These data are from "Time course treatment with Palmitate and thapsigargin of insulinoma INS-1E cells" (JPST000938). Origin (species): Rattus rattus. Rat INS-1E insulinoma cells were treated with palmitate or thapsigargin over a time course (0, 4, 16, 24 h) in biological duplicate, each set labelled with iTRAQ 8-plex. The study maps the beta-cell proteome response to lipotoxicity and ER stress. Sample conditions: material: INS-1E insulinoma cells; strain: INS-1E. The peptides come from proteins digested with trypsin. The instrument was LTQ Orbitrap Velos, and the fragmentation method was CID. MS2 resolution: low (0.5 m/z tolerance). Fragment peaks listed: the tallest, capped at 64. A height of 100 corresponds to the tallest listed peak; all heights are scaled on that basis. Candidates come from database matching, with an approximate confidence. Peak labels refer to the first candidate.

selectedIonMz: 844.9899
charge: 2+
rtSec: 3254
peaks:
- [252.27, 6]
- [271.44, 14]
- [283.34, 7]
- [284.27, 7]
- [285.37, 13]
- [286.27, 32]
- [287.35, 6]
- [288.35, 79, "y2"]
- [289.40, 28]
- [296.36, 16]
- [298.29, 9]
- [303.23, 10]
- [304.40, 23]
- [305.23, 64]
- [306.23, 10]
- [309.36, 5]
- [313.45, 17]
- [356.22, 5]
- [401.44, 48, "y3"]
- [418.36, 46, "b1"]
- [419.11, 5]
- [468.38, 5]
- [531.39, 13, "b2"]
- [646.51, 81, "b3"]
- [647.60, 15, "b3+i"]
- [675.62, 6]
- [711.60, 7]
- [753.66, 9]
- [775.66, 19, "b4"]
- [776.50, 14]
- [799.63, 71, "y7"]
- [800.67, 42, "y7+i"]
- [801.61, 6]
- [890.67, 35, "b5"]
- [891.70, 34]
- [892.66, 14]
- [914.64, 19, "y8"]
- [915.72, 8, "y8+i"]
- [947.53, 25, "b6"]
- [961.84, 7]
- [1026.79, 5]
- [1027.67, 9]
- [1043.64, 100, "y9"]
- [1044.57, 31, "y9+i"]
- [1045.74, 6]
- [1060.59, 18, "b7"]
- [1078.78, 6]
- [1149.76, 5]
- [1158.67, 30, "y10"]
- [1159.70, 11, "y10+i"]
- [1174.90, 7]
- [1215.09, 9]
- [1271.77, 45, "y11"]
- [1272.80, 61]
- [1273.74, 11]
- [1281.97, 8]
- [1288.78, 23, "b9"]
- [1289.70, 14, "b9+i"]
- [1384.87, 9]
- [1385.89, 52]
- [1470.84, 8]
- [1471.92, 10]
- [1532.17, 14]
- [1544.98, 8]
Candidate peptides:
1) [+304.2054]-ILDEDGLLDLIR 0.99
Molecular formula: C68[13C]7H129N18[15N]O24
Calculated mass: 1687.9663 Da
Precursor error: -0.6 ppm
Explained intensity: 56%
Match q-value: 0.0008
Protein: Replication factor C subunit 1 (Rfc1, A6JDF1)
Observed mass: 1687.965 Da
Stretches of unproven order: L8-D9, I11-R12